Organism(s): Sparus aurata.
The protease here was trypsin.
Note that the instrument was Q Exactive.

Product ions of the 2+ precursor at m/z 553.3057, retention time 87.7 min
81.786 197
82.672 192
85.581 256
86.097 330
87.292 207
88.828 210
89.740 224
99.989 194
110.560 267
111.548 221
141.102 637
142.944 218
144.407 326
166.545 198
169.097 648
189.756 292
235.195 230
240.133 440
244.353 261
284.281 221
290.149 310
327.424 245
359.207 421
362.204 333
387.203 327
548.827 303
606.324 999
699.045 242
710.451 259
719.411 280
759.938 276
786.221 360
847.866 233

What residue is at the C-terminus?
That is lysine (K).

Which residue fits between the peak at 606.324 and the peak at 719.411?
The spacing of 113.087 matches leucine or isoleucine (L/I), whose residue mass is 113.084.

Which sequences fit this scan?
PAAFIPFSAGK
Reliability: secure, 99%
Runners-up: n/a

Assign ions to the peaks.
606.324 y6, 169.097 b2, 141.102 a2, 240.133 b3, 359.207 a4, 362.204 y4, 86.097 imm. L/I, 387.203 b4, 290.149 int(AAF), 719.411 y7

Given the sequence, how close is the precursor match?
The m/z should be 553.3057 in theory, so the error is +0.1 ppm.